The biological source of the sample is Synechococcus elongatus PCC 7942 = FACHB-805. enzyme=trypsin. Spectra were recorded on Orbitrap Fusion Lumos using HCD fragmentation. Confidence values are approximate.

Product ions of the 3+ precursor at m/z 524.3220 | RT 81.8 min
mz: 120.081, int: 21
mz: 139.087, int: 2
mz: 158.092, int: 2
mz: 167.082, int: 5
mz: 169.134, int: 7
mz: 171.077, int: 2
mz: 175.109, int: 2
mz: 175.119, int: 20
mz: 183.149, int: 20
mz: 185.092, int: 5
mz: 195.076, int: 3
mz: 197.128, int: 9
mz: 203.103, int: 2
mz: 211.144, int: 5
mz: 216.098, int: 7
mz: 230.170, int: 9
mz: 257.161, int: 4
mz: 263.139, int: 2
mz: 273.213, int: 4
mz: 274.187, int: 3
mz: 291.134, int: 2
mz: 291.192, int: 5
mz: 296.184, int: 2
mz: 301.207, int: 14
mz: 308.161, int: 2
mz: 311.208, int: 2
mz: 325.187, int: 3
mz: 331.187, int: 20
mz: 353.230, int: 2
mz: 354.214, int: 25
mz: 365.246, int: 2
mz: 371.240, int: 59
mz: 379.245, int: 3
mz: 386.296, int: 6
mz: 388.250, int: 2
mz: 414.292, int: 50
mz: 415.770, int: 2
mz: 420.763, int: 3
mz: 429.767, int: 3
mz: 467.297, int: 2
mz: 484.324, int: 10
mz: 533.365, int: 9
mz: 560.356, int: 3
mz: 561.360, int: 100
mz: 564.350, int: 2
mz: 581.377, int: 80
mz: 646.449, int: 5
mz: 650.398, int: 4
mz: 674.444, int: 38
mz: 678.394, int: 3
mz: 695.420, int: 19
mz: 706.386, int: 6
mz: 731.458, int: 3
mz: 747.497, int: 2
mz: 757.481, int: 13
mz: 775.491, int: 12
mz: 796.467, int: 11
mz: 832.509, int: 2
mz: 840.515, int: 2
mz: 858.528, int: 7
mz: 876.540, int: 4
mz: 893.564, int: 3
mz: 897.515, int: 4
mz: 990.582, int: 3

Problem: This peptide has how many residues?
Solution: Length: 12 residues.

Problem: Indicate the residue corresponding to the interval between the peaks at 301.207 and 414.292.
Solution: Observed difference: 113.085. Matching residue: leucine or isoleucine (L/I). Residue mass: 113.084.

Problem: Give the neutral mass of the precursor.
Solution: 1569.944 Da, found by subtracting 1.00728 from the m/z and multiplying the difference by 3.

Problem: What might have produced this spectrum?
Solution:
- [TMT6plex]-ALFLTTNPIPVR [very high]

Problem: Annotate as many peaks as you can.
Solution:
imm. F: 120.08
y(1)-NH3+: 158.09
int(PV-CO): 169.13
int(TT-CO): 175.11
y(1)+: 175.12
int(PI-CO): 183.15
int(TT-H2O): 185.09
int(PV): 197.13
int(TT): 203.10
int(PI): 211.14
int(TN): 216.10
tag ion: 230.17
y(2)-NH3+: 257.16
a(1)+: 273.21
y(2)+: 274.19
y(5)++: 291.19
b(1)+: 301.21
int(NPI): 325.19
y(3)-H2O+: 353.23
y(3)-NH3+: 354.21
y(3)+: 371.24
a(2)+: 386.30
b(2)+: 414.29
y(4)-NH3+: 467.30
y(4)+: 484.32
a(3)+: 533.37
b(3)+: 561.36
y(5)-NH3+: 564.35
y(5)+: 581.38
a(4)+: 646.45
b(4)+: 674.44
y(6)-NH3+: 678.39
y(6)+: 695.42
a(5)+: 747.50
b(5)-H2O+: 757.48
b(5)+: 775.49
y(7)+: 796.47
b(6)-H2O+: 858.53
b(6)+: 876.54
y(8)+: 897.52
b(7)+: 990.58

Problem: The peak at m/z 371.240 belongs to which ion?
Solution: That peak, m/z 371.240, is y(3)+: the last 3 residues (PVR), charge 1+.